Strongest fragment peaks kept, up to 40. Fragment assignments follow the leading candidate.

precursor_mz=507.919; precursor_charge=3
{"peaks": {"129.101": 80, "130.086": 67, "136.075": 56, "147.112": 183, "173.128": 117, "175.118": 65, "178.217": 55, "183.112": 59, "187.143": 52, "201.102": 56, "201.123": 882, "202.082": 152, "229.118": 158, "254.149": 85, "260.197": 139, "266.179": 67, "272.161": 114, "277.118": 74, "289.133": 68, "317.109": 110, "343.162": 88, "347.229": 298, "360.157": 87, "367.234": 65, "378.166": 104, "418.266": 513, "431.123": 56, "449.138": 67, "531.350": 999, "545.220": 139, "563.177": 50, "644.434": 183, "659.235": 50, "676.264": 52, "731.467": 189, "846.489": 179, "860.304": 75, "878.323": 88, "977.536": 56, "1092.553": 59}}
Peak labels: 129.101 -> y1-H2O | 130.086 -> y1-NH3 | 147.112 -> y1 | 201.123 -> a2 | 202.082 -> int. NS | 229.118 -> b2 | 254.149 -> int. LAS-H2O | 260.197 -> y2 | 266.179 -> y5^2 | 272.161 -> int. LAS | 317.109 -> int. NSD | 343.162 -> b3 | 347.229 -> y3 | 418.266 -> y4 | 531.350 -> y5 | 545.220 -> b5 | 644.434 -> y6 | 659.235 -> b6-NH3 | 676.264 -> b6 | 731.467 -> y7 | 846.489 -> y8 | 860.304 -> b8-H2O | 878.323 -> b8 | 977.536 -> y9 | 1092.553 -> y10
ID: DLNSDMDSILASLK (near certain, 99%)
Modifications: none
Calculated mass: 1520.7392 Da
Intensity explained: 83%
Bond coverage: 12 of 13
Protein's organism: Homo sapiens
Precursor neutral mass: 1520.735 Da
Residues whose order the peaks leave open: D1-L2

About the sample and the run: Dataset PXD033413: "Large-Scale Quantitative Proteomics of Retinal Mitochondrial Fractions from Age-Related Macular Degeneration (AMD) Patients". Origin (species): Homo sapiens. Sample conditions: material: retinal pigment epithelium, organelle-enriched fraction; clinical group: early AMD (Minnesota Grading System stage 2). The protease used was trypsin. For these measurements the instrument was Orbitrap Fusion Lumos.